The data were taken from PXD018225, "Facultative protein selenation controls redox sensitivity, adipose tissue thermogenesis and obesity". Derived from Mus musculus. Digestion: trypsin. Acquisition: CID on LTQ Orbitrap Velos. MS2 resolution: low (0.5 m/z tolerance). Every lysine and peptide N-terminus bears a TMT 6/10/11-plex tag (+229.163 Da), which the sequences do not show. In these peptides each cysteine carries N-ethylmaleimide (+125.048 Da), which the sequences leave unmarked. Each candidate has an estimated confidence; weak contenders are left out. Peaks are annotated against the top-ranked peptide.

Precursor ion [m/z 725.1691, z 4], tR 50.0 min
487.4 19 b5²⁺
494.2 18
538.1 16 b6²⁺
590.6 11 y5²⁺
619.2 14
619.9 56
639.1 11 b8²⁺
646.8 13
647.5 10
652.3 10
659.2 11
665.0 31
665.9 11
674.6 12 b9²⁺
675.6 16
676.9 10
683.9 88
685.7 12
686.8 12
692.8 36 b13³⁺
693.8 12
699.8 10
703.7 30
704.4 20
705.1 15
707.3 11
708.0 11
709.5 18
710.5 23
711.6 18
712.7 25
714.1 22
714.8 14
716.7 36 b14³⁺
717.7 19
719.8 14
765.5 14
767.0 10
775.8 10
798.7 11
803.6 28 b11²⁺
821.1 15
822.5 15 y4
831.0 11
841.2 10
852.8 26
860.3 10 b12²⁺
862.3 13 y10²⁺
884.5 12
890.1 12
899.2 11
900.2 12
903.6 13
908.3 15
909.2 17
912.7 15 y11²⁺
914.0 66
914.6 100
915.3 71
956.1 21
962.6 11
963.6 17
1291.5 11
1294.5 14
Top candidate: LKSGETTTAEEIKAFCK, probability 99%
PTMs: only the fixed ones
Calculated monoisotopic mass: 2896.6391 Da
Precursor mass error: +2.8 ppm
Bonds covered: 9 of 16
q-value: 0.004
Source protein: Medium-chain acyl-CoA ligase ACSF2, mitochondrial (Acsf2, Q8VCW8)
Position in protein: 558-574
Protein's organism: Mus musculus
Observed mass: 2896.647 Da
Residues whose order the peaks leave open: L1-E5, F15-K17